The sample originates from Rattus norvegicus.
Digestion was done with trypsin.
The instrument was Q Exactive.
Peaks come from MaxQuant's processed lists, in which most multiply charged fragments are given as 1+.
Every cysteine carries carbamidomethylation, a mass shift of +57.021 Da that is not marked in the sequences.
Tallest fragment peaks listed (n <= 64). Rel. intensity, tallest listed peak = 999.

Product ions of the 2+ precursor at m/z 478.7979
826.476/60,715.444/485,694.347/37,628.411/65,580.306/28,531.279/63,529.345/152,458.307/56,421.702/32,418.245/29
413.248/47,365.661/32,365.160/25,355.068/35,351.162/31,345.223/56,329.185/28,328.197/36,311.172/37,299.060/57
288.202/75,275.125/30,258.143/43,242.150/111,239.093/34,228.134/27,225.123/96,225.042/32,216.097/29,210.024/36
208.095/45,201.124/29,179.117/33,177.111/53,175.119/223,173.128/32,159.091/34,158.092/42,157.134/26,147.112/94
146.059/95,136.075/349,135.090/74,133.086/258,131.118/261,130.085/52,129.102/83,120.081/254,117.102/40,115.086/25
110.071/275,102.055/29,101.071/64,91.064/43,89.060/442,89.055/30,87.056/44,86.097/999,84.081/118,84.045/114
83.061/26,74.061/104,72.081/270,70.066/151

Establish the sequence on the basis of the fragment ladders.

For precursor m/z 478.7979 and charge 2+: neutral mass 955.581 Da.

y ions read from the C-terminal end; the starting point is water plus a proton (19.018):
y1 175.119: +156.101 = R
y2 288.202: +113.083 = L/I
y3 345.223: +57.021 = G
y4 458.307: +113.084 = L/I
y5 529.345: +71.038 = A
y6 628.411: +99.066 = V
y7 715.444: +87.033 = S
From the end of the y ladder to the whole peptide (MH+): 241.14 = tentatively L/I + Q, order unknown

Sequence with mass gaps: [241.14 Da]SVALGLR. Mass does not tell L from I, so L stands for either.

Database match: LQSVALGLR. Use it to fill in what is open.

LQ weighs 241.143, for the gap of 241.14.
Its calculated mass is 955.581 Da, and the precursor gives 955.581.

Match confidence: 0.99
Ions assigned: [(72.081, "immonium V"), (84.045, "immonium Q-NH3"), (86.097, "immonium L/I"), (101.071, "immonium Q"), (158.092, "y(1)-NH3"), (175.119, "y(1)"), (216.097, "QS internal"), (225.123, "b(2)-NH3"), (242.150, "b(2)"), (258.143, "SVA internal"), (288.202, "y(2)"), (311.172, "b(3)-H2O"), (328.197, "y(3)-NH3"), (345.223, "y(3)"), (413.248, "y(8)-H2O++"), (458.307, "y(4)"), (529.345, "y(5)"), (628.411, "y(6)"), (715.444, "y(7)"), (826.476, "y(8)-NH3")]